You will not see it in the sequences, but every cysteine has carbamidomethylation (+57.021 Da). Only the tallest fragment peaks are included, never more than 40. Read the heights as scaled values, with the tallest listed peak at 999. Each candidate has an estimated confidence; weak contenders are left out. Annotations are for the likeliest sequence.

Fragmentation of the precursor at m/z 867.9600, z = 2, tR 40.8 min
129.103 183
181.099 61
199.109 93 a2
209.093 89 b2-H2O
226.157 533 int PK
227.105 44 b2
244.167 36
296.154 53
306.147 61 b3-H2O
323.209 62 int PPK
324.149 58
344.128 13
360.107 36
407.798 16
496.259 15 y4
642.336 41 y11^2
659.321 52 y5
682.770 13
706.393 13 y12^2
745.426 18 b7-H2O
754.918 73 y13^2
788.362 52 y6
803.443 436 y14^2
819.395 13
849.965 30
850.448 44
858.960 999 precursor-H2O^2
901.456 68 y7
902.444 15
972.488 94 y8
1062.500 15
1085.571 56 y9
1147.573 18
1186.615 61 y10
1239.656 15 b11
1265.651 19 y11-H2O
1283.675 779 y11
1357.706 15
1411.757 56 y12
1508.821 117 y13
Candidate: EPPKPTLALEYTYGR
How sure: 99%
Modified residues: none
Elemental formula: C80H123N19O24
Monoisotopic mass: 1733.8988 Da
Cleavages seen: 11 of 14
Protein: Cytoplasmic dynein 2 light intermediate chain 1 (DYNC2LI1, Q8TCX1)
Location: 56-70
Taxon: Homo sapiens
Measured neutral mass: 1733.905 Da
Order not shown by the fragments: T12-R15

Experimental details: The sample was obtained from Homo sapiens. For these spectra the fragmentation method was HCD.